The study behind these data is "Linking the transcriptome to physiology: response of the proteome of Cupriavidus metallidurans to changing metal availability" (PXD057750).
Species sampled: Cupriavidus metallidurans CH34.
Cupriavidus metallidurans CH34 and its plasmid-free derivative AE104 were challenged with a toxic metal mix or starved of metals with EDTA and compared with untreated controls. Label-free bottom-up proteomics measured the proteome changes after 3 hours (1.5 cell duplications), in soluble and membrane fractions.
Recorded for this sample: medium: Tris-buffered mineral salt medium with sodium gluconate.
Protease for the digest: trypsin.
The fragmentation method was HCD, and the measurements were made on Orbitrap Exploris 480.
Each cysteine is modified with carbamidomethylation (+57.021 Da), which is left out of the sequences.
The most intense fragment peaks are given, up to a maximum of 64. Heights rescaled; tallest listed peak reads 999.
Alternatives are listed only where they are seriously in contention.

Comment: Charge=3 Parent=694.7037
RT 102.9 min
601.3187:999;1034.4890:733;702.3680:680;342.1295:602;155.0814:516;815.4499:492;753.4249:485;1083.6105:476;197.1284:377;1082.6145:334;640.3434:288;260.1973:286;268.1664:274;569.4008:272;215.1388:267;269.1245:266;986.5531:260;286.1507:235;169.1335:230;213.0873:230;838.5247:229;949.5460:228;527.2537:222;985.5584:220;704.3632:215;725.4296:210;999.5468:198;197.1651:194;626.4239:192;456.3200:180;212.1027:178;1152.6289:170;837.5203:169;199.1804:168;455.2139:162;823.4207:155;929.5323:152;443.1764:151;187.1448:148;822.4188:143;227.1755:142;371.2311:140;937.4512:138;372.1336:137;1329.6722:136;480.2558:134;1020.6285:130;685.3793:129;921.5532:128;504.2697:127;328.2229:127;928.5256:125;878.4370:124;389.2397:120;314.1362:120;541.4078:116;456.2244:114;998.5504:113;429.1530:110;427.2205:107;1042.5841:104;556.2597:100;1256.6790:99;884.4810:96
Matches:
* RSPGELIPVVPDENVASFR	probable
Chemical formula: C92H148N26O29
Error: -0.6 ppm
Backbone bonds with an ion: 8 of 18
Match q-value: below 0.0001
Protein: Serine/threonine protein kinase (Rmet_0854, Q1LQ36)
Protein positions: 62-80
Measured neutral mass: 2081.089 Da
Labelled peaks:
  480.2558 y4
  527.2537 b5
  640.3434 b6
  725.4296 a7
  753.4249 b7
  822.4188 y7
  921.5532 a9
  937.4512 y8
  949.5460 b9
  1034.4890 y9
  1329.6722 y12